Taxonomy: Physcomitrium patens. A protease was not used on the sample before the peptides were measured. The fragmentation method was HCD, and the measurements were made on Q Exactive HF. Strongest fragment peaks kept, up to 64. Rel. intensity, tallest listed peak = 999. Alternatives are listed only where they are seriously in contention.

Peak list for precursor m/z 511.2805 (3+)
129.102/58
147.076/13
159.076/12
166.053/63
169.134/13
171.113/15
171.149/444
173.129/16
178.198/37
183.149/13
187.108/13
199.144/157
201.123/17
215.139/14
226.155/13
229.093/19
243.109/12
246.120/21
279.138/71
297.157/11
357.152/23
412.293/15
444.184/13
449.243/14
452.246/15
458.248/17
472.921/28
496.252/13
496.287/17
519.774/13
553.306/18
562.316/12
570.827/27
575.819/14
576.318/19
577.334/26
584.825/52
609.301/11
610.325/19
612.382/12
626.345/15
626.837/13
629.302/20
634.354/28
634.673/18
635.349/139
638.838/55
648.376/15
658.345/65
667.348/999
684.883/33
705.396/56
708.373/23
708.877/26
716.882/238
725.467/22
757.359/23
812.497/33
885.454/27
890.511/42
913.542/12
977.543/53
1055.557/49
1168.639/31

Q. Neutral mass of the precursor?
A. The expression (m/z − 1.00728) × 3 evaluates to 1530.820 Da.

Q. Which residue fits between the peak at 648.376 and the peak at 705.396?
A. The gap equals 57.020 and corresponds to glycine (G), which has a residue mass of 57.021.

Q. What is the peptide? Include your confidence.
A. VVGGNQSGKGAKGLLM(ox) [secure]

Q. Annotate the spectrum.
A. 667.348 [y14^2]; 171.149 [a2]; 716.882 [y15^2]; 199.144 [b2]; 635.349 [y14-CH4SO^2]; 279.138 [y2]; 658.345 [y14-H2O^2]; 166.053 [y1]; 705.396 [y7]; 638.838 [y13^2]; 977.543 [y10]; 890.511 [y9]; 684.883 [y15-CH4SO^2]; 577.334 [y5]; 708.877 [y15-NH3^2 iso1]; 357.152 [internal-GGNQ]; 708.373 [y15-NH3^2]; 610.325 [y12^2]; 229.093 [internal-GGN]; 553.306 [y11^2]; 648.376 [y6]; 412.293 [internal-KGLL]; 171.113 [internal-GL]; 215.139 [y2-CH4SO]; 449.243 [y4]; 913.542 [y10-CH4SO]; 243.109 [internal-NQ]

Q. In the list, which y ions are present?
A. y1, y2, y4, y5, y6, y7, y9, y10, y11, y12, y13, y14 and y15.

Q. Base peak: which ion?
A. The identity of the m/z 667.348 peak is y14^2: the last 14 residues (GGNQSGKGAKGLLM), charge 2+.

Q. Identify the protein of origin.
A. Histone H2A (LOC112289187, A9S412), residues 2 to 17; number of other genes with the same peptide: 1.